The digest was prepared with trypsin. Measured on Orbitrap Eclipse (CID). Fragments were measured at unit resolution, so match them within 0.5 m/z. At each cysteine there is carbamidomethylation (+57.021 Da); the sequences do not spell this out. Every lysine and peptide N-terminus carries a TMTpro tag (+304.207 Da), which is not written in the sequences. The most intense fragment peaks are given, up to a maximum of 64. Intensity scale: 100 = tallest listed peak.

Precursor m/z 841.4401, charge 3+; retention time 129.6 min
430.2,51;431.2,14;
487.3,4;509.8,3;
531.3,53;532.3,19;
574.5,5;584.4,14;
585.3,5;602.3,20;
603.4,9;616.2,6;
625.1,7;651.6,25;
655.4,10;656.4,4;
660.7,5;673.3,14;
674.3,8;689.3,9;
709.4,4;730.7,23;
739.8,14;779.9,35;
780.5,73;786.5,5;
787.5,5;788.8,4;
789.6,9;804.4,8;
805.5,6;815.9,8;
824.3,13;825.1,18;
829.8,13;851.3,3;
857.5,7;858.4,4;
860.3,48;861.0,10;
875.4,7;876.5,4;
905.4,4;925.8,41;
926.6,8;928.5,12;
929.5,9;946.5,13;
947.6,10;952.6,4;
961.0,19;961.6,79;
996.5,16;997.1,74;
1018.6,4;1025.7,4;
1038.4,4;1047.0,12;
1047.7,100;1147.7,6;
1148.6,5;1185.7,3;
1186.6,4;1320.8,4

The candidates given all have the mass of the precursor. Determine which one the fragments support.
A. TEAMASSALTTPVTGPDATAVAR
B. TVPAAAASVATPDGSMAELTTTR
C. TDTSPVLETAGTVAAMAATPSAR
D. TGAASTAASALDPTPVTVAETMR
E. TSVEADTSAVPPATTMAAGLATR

C
b and y ions that find a matching peak: 2 for A, 5 for B, 11 for C, 1 for D and 1 for E.

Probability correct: 0.99
Labelled peaks:
* 430.2 = y4
* 431.2 = y4 M+1
* 531.3 = y5
* 532.3 = y5 M+1
* 584.4 = y6-H2O
* 602.3 = y6
* 603.4 = y6 M+1
* 655.4 = y7-H2O
* 673.3 = y7
* 674.3 = y7 M+1
* 689.3 = b11^2
* 709.4 = b4
* 739.8 = b12^2
* 779.9 = b13-H2O^2
* 786.5 = y8-H2O
* 804.4 = y8
* 805.5 = y8 M+1
* 824.3 = b14^2
* 857.5 = y9-H2O
* 860.3 = b15^2
* 875.4 = y9
* 876.5 = y9 M+1
* 905.4 = b6
* 925.8 = b16^2
* 928.5 = y10-H2O
* 929.5 = y10-H2O M+1
* 946.5 = y10
* 947.6 = y10 M+1
* 961.0 = b17^2
* 996.5 = b18^2
* 1018.6 = b7
* 1047.0 = b19^2
* 1147.7 = b8
* 1148.6 = b8 M+1